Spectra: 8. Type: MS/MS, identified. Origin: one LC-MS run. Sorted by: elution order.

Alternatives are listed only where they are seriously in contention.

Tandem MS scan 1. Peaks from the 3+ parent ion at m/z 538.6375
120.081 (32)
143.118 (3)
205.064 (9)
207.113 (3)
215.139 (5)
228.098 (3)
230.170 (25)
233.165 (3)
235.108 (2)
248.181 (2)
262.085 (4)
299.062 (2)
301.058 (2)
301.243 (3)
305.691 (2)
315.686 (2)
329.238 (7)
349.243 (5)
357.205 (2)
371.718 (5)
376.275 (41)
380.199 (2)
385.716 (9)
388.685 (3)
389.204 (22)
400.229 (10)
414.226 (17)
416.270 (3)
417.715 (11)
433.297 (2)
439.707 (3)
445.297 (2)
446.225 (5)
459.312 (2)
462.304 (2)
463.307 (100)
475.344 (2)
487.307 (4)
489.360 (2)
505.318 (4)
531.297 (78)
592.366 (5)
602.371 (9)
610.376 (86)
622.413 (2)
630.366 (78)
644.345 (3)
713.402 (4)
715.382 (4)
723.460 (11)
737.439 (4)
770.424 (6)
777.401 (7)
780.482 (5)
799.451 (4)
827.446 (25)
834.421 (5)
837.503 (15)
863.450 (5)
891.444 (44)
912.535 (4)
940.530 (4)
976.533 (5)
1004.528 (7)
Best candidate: [+229.1629]-VSDVM[+15.9949]GGLFSK[+229.1629]
Conf.: firm
Ion assignments: {"Imm-F": 120.081, "int M[+15.9949]G": 205.064, "int FS-CO": 207.113, "whole tag": 230.170, "int FS": 235.108, "int M[+15.9949]GG": 262.085, "a1": 301.243, "y3++": 305.691, "b1": 329.238, "y1": 376.275, "b2": 416.270, "y2-H2O": 445.297, "y2": 463.307, "b3": 531.297, "y3-H2O": 592.366, "a4": 602.371, "y3": 610.376, "b4": 630.366, "b5-CH4SO": 713.402, "y4": 723.460, "b6-CH4SO": 770.424, "b5": 777.401, "y5": 780.482, "b7-CH4SO": 827.446, "b6": 834.421, "y6": 837.503, "a7": 863.450, "b7": 891.444, "b8-CH4SO": 940.530, "a8": 976.533, "b8": 1004.528}

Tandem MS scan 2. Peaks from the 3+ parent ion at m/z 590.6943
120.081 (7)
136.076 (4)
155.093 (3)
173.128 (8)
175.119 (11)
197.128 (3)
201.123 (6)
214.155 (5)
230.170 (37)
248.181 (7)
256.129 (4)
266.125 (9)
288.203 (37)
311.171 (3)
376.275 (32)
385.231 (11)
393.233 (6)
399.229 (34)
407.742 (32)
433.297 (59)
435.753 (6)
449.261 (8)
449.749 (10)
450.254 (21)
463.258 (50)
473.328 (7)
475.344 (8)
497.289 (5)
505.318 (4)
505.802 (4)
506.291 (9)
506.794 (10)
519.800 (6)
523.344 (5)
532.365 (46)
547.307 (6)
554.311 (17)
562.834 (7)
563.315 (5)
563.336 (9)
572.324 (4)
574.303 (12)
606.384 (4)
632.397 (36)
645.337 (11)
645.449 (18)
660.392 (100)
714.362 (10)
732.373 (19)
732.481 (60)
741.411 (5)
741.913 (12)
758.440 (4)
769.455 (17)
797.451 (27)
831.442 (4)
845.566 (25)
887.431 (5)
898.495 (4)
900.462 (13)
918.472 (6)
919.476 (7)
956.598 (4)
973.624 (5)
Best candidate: [+229.1629]-YGPLHQISLVGK[+229.1629]
Conf.: firm
Ion assignments: {"Imm-Y": 136.076, "int IS-CO": 173.128, "int IS": 201.123, "whole tag": 230.170, "int HQ": 266.125, "y1": 376.275, "b1": 393.233, "b5++": 399.229, "y2": 433.297, "b2": 450.254, "b6++": 463.258, "b7++": 519.800, "y3": 532.365, "b3": 547.307, "b8-H2O++": 554.311, "b8++": 563.315, "a4": 632.397, "y4": 645.449, "b4": 660.392, "y5": 732.481, "a5": 769.455, "b5": 797.451, "y6": 845.566, "y7-NH3": 956.598, "y7": 973.624}

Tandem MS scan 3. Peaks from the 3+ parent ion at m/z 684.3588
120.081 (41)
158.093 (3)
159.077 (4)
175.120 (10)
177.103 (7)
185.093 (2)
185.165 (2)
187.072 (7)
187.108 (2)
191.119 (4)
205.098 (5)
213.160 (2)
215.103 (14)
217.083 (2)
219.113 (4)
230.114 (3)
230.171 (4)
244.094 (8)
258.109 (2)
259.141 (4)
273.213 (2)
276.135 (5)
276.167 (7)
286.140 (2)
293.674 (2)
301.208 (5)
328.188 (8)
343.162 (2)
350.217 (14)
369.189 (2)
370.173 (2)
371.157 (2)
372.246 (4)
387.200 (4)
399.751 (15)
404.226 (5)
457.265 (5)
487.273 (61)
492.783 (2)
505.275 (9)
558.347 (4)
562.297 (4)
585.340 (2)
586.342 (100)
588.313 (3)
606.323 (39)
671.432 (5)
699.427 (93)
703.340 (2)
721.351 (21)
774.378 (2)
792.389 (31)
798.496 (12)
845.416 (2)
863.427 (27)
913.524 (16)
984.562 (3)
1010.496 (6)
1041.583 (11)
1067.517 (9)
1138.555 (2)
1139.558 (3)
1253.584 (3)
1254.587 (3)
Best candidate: [+229.1629]-AADVLVDAGFAADTTQTR
Conf.: firm
Ion assignments: {"Imm-F": 120.081, "y1-NH3": 158.093, "int AD-CO": 159.077, "y1": 175.120, "int GF-CO": 177.103, "int VL-CO": 185.165, "int AD": 187.072, "int DV-CO": 187.108, "int FA-CO": 191.119, "int GF": 205.098, "int VL": 213.160, "int DV": 215.103, "int DT": 217.083, "int FA": 219.113, "int TQ": 230.114, "whole tag": 230.171, "int DAG": 244.094, "int AAD": 258.109, "y2-NH3": 259.141, "a1": 273.213, "int AGF": 276.135, "y2": 276.167, "int ADV": 286.140, "b1": 301.208, "int DVL": 328.188, "int VDAG": 343.162, "b2": 372.246, "y3-NH3": 387.200, "y3": 404.226, "b3": 487.273, "y4": 505.275, "a4": 558.347, "b4": 586.342, "y5-H2O": 588.313, "y5": 606.323, "a5": 671.432, "b5": 699.427, "y6-H2O": 703.340, "y6": 721.351, "y7-H2O": 774.378, "y7": 792.389, "b6": 798.496, "y8-H2O": 845.416, "y8": 863.427, "b7": 913.524, "b8": 984.562, "y9": 1010.496, "b9": 1041.583, "y10": 1067.517, "y11": 1138.555, "y11 M+1": 1139.558, "y12": 1253.584, "y12 M+1": 1254.587}

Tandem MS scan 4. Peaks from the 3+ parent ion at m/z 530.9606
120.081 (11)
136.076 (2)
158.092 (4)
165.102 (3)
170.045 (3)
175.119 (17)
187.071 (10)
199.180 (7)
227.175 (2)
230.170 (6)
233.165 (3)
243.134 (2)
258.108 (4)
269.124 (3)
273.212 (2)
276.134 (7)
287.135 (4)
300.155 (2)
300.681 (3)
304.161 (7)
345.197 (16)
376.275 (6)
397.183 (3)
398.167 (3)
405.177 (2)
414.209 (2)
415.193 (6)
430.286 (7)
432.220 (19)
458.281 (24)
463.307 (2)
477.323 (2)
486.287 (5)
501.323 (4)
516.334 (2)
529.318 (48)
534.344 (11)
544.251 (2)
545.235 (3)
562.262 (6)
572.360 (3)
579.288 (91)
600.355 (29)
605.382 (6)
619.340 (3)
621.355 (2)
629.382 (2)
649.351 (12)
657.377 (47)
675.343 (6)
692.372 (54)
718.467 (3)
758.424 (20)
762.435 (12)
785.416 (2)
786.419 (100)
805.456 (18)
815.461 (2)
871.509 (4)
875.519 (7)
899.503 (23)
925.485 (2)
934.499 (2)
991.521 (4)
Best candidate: [+229.1629]-DIAAGELIFQER
Conf.: firm
Ion assignments: {"Imm-F": 120.081, "y1-NH3": 158.092, "y1": 175.119, "int GE": 187.071, "int LI-CO": 199.180, "int LI": 227.175, "whole tag": 230.170, "int EL": 243.134, "int QE": 258.108, "int FQ": 276.134, "y2-NH3": 287.135, "int GEL": 300.155, "y2": 304.161, "b1": 345.197, "int FQE": 405.177, "y3-H2O": 414.209, "y3-NH3": 415.193, "a2": 430.286, "y3": 432.220, "b2": 458.281, "a3": 501.323, "b3": 529.318, "y4-NH3": 562.262, "a4": 572.360, "y4": 579.288, "b4": 600.355, "a5": 629.382, "b5": 657.377, "y5-NH3": 675.343, "y5": 692.372, "a6": 758.424, "b6": 786.419, "y6": 805.456, "a7": 871.509, "b7": 899.503, "y7": 934.499, "y8": 991.521}

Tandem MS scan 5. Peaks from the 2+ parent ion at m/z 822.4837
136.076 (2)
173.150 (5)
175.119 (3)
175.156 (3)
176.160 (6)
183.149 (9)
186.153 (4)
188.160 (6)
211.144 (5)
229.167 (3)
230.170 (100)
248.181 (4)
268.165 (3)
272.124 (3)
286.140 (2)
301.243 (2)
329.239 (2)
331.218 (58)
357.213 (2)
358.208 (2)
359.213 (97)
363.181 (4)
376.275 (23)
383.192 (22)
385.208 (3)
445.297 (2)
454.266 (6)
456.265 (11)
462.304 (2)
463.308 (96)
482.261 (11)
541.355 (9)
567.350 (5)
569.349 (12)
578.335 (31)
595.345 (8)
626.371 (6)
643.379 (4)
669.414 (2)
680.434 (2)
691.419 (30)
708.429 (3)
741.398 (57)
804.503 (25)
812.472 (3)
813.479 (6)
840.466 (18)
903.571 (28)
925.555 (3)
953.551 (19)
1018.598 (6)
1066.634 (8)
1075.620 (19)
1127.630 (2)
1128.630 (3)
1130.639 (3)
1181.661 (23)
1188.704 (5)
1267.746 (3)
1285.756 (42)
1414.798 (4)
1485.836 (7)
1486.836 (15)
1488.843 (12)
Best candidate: [+229.1629]-EPLGDVLLDSK[+229.1629]
Conf.: firm
Ion assignments: {"int PL-CO": 183.149, "int PL": 211.144, "whole tag": 230.170, "int PLG": 268.165, "int GDV": 272.124, "int LGD": 286.140, "a1": 331.218, "b1": 359.213, "y1": 376.275, "int PLGD": 383.192, "int LGDV": 385.208, "y2-H2O": 445.297, "b2": 456.265, "y2": 463.308, "int PLGDV": 482.261, "a3": 541.355, "b3": 569.349, "y3": 578.335, "int PLGDVL": 595.345, "b4": 626.371, "y10++": 643.379, "y4": 691.419, "b5": 741.398, "y5": 804.503, "a6": 812.472, "p-H2O++": 813.479, "b6": 840.466, "y6": 903.571, "a7": 925.555, "b7": 953.551, "y7": 1018.598, "b8": 1066.634, "y8": 1075.620, "b9": 1181.661, "y9": 1188.704, "y10-H2O": 1267.746, "y10": 1285.756}

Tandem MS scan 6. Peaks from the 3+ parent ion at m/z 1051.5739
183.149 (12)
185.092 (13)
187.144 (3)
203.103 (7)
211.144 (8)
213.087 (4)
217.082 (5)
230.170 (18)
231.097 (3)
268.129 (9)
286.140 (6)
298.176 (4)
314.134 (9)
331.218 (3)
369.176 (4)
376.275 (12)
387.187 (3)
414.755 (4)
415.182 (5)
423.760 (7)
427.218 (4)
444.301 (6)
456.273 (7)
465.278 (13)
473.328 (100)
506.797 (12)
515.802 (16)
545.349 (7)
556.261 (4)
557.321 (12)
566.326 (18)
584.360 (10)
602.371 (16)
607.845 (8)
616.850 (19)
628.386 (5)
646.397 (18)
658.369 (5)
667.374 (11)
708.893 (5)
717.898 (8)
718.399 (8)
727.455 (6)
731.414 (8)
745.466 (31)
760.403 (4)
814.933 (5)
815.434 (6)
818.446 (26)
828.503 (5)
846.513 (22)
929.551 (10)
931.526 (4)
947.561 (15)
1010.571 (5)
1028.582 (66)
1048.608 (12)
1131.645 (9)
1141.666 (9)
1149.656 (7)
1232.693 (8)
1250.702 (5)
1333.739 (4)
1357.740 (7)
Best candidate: [+229.1629]-TITTVTTTTTTTETISELPISEEPK[+229.1629]
Conf.: firm
Ion assignments: {"int LP-CO": 183.149, "int TT-H2O": 185.092, "int TT": 203.103, "int LP": 211.144, "int TE-H2O": 213.087, "int SE": 217.082, "whole tag": 230.170, "int TE": 231.097, "int PIS": 298.176, "b1": 331.218, "y1": 376.275, "int SELP": 427.218, "b2": 444.301, "y2": 473.328, "b3": 545.349, "int PISEE": 556.261, "y3-H2O": 584.360, "y3": 602.371, "b4-H2O": 628.386, "b4": 646.397, "b5-H2O": 727.455, "y4": 731.414, "b5": 745.466, "y5": 818.446, "b6-H2O": 828.503, "b6": 846.513, "b7-H2O": 929.551, "y6": 931.526, "b7": 947.561, "y7-H2O": 1010.571, "y7": 1028.582, "b8": 1048.608, "b9-H2O": 1131.645, "y8": 1141.666, "b9": 1149.656, "b10-H2O": 1232.693, "b10": 1250.702, "b11-H2O": 1333.739, "y10": 1357.740}

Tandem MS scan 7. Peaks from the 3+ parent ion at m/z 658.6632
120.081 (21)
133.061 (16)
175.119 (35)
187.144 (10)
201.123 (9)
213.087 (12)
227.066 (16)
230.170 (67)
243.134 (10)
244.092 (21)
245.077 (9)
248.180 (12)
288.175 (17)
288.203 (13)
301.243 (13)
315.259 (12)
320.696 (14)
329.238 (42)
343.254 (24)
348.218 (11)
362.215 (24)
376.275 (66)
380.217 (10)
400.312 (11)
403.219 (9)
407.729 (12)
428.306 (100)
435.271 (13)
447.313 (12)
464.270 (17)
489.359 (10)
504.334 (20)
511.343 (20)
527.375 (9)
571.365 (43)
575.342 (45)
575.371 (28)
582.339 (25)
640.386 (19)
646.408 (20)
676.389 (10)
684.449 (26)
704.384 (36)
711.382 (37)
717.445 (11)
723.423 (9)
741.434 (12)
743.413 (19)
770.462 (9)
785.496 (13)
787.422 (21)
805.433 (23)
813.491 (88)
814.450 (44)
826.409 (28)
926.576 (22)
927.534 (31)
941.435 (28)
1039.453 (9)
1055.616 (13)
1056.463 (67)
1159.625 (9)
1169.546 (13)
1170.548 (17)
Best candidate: [+229.1629]-VVM[+15.9949]ETIDDDEFFLR
Conf.: firm
Ion assignments: {"Imm-F": 120.081, "y1": 175.119, "whole tag": 230.170, "y2": 288.203, "a1": 301.243, "b1": 329.238, "a2": 400.312, "b2": 428.306, "y3": 435.271, "b3-CH4SO": 511.343, "b3": 575.342, "y4": 582.339, "b4-CH4SO": 640.386, "a4": 676.389, "b4": 704.384, "y5": 711.382, "b5-CH4SO": 741.434, "b5-H2O": 787.422, "b5": 805.433, "y6": 826.409, "y7": 941.435, "y8": 1056.463, "y9": 1169.546, "y9 M+1": 1170.548}

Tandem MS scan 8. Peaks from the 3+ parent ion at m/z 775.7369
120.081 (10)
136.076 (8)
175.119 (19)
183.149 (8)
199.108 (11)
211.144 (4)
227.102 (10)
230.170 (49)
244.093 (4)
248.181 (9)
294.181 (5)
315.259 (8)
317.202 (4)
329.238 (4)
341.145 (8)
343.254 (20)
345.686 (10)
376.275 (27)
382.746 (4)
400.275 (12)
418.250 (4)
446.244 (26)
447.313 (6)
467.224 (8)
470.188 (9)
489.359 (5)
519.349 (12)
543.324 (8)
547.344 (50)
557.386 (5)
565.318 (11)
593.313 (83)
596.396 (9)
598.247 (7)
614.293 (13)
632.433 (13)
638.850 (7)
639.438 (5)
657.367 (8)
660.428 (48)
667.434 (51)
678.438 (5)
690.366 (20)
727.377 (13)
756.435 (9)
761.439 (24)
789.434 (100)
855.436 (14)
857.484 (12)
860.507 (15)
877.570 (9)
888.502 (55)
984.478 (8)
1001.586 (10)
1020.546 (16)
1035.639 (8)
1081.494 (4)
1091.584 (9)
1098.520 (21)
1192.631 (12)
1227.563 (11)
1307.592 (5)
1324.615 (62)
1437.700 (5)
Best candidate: [+229.1629]-SEFPVVLPENEQLFYER
Conf.: firm
Ion assignments: {"Imm-F": 120.081, "Imm-Y": 136.076, "y1": 175.119, "int LP-CO": 183.149, "int PE-CO": 199.108, "int LP": 211.144, "int PE": 227.102, "whole tag": 230.170, "int EN": 244.093, "b1": 317.202, "int PEN": 341.145, "a2": 418.250, "b2": 446.244, "y3": 467.224, "int PENE": 470.188, "a3": 565.318, "b3": 593.313, "int PENEQ": 598.247, "y4": 614.293, "b4": 690.366, "y5": 727.377, "a5": 761.439, "b5": 789.434, "y6": 855.436, "a6": 860.507, "b6": 888.502, "y7": 984.478, "b7": 1001.586, "y8-NH3": 1081.494, "y8": 1098.520, "y9": 1227.563, "y10-NH3": 1307.592, "y10": 1324.615, "y11": 1437.700}

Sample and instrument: Sampled organism(s): Drosophila melanogaster. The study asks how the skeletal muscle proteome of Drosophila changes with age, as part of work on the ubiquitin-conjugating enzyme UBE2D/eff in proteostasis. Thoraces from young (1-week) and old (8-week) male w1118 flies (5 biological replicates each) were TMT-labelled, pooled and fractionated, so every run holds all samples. The sample: run type: fraction series; strain: w1118; material: thorax (skeletal muscle), male; mixed conditions: age 1 week and 8 weeks; fraction: 12. enzyme=trypsin. MS instrument: Orbitrap Fusion | fragmentation: HCD.